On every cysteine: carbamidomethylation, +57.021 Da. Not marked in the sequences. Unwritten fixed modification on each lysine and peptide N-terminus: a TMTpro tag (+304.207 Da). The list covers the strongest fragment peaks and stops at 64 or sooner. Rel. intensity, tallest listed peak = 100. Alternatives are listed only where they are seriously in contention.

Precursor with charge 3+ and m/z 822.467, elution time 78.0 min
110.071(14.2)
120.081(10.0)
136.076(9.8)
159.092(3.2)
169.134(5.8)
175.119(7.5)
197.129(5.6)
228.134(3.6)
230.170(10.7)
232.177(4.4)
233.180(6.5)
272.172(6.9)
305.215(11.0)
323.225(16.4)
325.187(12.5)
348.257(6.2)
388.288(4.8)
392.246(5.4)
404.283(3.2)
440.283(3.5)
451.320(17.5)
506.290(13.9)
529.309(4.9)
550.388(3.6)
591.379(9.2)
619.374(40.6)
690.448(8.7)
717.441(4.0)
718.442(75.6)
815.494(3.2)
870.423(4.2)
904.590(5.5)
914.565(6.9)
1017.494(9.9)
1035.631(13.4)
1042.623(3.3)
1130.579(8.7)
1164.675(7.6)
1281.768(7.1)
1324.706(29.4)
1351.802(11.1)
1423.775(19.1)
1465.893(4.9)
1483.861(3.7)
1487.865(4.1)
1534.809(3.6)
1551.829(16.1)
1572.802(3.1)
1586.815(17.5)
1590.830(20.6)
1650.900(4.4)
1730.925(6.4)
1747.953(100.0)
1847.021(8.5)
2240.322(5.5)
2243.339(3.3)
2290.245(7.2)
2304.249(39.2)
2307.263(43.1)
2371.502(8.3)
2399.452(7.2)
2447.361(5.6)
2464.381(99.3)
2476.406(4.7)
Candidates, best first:
  SNLVPVQVCEMLSKPR (almost certain)
Formula: C95[13C]14H187N25[15N]4O30S2
Intensity explained: 50%
Observed mass: 2464.379 Da
Stretches of unproven order: L12-K14
Labelled peaks: 1747.95 is y12, 718.44 is b4, 619.37 is b3, 1324.71 is y8, 1423.78 is y9, 1551.83 is y10, 506.29 is b2, 1035.63 is y6, 325.19 is internal PVQ, 305.22 is cleaved tag, 591.38 is a3, 690.45 is a4, 1847.02 is y13, 1164.68 is y7, 175.12 is y1, 272.17 is y2, 914.57 is b6, 1730.93 is y12-NH3, 169.13 is internal VP-CO, 197.13 is internal VP, 904.59 is y5, 392.25 is b1, 1650.90 is y11, 1534.81 is y10-NH3, 228.13 is internal NL, 1042.62 is b7, 815.49 is b5

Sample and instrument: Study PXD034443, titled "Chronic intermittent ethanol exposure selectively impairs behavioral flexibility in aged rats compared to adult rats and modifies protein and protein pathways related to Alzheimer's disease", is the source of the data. Origin (species): Rattus norvegicus. Protease used: trypsin. For these measurements the instrument was Q Exactive HF.